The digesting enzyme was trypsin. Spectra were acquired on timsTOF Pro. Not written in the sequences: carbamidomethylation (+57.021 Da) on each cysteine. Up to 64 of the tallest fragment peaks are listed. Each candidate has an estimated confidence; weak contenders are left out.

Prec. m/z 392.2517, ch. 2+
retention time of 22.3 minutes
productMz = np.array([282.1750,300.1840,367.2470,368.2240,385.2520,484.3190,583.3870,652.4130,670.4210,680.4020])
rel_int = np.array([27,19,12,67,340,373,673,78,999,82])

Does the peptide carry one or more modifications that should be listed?
None.

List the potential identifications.
LSVVPIR, 0.99

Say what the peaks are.
  367.2470 y3-H2O
  368.2240 y3-NH3
  385.2520 y3
  484.3190 y4
  583.3870 y5
  652.4130 y6-H2O
  670.4210 y6

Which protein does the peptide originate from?
Small ribosomal subunit protein uS5 (PDIGIT_LOCUS9171, A0A9W4XSM5), residues 138 to 144.

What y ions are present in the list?
y3, y4, y5 and y6.

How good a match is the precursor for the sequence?
-16.0 ppm, based on a calculated m/z of 392.2580.

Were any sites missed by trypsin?
No missed cleavages.